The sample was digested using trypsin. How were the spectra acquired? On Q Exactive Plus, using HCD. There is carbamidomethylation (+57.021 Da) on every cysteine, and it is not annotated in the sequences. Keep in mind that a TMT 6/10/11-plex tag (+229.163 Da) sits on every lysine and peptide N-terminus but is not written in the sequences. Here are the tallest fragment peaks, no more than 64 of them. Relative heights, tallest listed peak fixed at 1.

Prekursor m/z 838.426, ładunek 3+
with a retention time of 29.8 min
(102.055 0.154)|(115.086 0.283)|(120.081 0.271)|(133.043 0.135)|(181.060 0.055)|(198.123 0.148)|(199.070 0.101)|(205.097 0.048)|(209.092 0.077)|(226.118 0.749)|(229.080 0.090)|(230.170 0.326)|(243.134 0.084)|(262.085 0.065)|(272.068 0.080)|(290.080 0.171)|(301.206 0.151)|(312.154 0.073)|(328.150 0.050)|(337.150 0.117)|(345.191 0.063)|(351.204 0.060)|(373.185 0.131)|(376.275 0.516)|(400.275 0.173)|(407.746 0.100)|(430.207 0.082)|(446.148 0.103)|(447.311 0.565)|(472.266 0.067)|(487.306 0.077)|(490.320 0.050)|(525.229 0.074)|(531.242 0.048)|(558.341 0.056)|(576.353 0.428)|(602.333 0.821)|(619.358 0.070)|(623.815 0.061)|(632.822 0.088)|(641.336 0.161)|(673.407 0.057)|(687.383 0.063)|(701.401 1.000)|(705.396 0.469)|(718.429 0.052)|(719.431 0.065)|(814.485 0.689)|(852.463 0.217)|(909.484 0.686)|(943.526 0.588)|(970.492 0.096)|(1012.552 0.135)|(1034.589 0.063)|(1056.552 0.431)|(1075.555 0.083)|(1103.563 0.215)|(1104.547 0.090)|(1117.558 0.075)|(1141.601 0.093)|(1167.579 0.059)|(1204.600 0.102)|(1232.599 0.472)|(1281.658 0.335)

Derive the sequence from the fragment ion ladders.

The precursor, m/z 838.426 with charge state 3+, has neutral mass 2512.256 Da.

y fragments, read from the C-terminus, starting with one water and one proton (19.018):
y1 376.275: +357.257 = K(+229.16)
y2 447.311: +71.036 = A
y3 576.353: +129.042 = E
y4 705.396: +129.043 = E
y5 852.463: +147.067 = F
y6 909.484: +57.021 = G
y7 1056.552: +147.068 = F
y9 1281.658: +225.106 = a gap consistent with P + Q
Gap between the last y ion and the whole peptide (MH+): 1231.61 = a gap, not read here

b ions: N-terminus first, starting mass one proton (1.007):
b1 301.206: +300.199 = A with the terminal +229.16
b2 400.275: +99.069 = V
b3 487.306: +87.031 = S
b4 602.333: +115.027 = D
b5 701.401: +99.068 = V
b6 814.485: +113.084 = L/I
b7 943.526: +129.041 = E
b8 1103.563: +160.037 = C(+57.02)
b9 1232.599: +129.036 = E

Partial sequence: AVSDVLECE[225.106]FGFEEAK. Read L as L or I.

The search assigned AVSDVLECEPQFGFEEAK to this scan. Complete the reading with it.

PQ weighs 225.111, for the gap of 225.106.
Calculated mass 2512.256 Da; observed 2512.256 Da.

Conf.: 99%
Labelled peaks: 376.275 [y1], 447.311 [y2], 576.353 [y3], 705.396 [y4], 852.463 [y5], 909.484 [y6], 1056.552 [y7], 1281.658 [y9], 641.336 [y9++], 301.206 [b1], 400.275 [b2], 487.306 [b3], 602.333 [b4], 701.401 [b5], 814.485 [b6], 943.526 [b7], 1103.563 [b8], 1232.599 [b9], 558.341 [y3-H2O], 687.383 [y4-H2O], 1167.579 [y8-NH3], 632.822 [y9-NH3++], 673.407 [a5], 1075.555 [a8], 1204.600 [a9], 198.123 [internal-PQ-CO], 205.097 [internal-FG], 226.118 [internal-PQ], 243.134 [internal-LE], 262.085 [internal-EC-CO], 272.068 [internal-EC-H2O], 290.080 [internal-EC], 373.185 [internal-PQF], 430.207 [internal-PQFG], 102.055 [immonium E], 120.081 [immonium F], 133.043 [immonium C(cam)], 230.170 [tag ion]